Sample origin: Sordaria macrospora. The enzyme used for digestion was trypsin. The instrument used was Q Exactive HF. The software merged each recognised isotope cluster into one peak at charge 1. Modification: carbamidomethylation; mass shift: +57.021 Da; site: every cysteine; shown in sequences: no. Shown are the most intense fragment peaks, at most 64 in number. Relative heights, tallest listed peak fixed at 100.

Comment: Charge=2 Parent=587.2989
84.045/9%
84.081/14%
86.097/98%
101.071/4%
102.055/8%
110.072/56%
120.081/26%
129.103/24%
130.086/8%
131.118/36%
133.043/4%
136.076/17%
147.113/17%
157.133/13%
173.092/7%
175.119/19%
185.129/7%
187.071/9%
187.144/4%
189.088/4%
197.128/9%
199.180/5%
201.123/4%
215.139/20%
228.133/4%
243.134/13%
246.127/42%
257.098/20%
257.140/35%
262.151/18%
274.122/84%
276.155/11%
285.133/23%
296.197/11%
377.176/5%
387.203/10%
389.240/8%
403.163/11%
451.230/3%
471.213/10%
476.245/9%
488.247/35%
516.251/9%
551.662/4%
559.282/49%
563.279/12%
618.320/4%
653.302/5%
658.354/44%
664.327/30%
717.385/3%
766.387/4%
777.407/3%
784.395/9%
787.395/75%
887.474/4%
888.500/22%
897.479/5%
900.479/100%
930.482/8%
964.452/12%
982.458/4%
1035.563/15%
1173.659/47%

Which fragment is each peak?
147.113 → y(1) +K
389.240 → y(3) +EL
787.395 → y(6) +DWP
900.479 → y(7) +I
274.122 → b(2) +IC
387.203 → b(3) +I
129.103 → y(1)-18
130.086 → y(1)-17
246.127 → a(2)
84.045 → Imm-E-18
84.081 → Imm-K-17
86.097 → Imm-L/I
102.055 → Imm-E
133.043 → Imm-C(cam)

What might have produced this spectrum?
ICIDWPELK
Match probability: 0.90
Other candidates: -

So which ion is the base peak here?
The annotation at m/z 900.479 is y(7), which stands for the last 7 residues (IDWPELK), charge 1+.

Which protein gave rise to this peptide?
chitinase (SMACR_09600, A0A8S8ZB77), residues 1245 to 1253.

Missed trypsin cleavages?
Missed cleavages: none.

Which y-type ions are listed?
y1, y3, y6 and y7.